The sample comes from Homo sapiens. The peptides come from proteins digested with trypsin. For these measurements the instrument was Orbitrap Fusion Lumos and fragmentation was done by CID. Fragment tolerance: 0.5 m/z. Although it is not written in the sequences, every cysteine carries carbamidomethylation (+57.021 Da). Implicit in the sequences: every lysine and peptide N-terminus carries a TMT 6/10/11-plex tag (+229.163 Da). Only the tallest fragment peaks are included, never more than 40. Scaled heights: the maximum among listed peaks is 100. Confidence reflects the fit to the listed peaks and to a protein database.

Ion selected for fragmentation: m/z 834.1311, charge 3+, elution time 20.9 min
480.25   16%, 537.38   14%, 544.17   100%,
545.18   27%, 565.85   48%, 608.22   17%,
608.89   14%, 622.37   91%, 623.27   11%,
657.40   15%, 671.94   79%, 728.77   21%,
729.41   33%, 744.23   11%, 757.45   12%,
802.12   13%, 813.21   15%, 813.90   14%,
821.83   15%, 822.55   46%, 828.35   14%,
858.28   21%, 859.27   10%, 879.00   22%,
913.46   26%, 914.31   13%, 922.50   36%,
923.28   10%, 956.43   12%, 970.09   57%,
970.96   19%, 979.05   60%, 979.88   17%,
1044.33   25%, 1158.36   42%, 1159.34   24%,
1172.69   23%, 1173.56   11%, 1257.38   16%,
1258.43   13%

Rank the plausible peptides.
  AKATENGLVNGENSIPNGTR - strong

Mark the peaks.
544.17 (y5), 622.37 (b8 2+), 671.94 (b9 2+), 979.05 (b15 2+), 970.09 (b15-H2O 2+), 565.85 (b7 2+), 1158.36 (y11), 922.50 (b14 2+), 729.41 (b3), 545.18 (y5 isotope), 913.46 (b14-H2O 2+ or y18-NH3 2+), 1044.33 (y10), 1159.34 (y11 isotope), 879.00 (b13 2+), 858.28 (y8), 728.77 (b10 2+), 1257.38 (y12), 480.25 (b5 2+), 821.83 (b12 2+), 537.38 (b6 2+), 828.35 (parent-H2O 3+), 1258.43 (y12 isotope), 757.45 (b11 2+), 744.23 (y7), 859.27 (y8 isotope)

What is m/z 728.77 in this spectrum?
Peak at m/z 728.77, assigned b10 2+: the first 10 residues (AKATENGLVN), charge 2+.

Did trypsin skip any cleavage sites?
Missed cleavage count: 1; located after K2.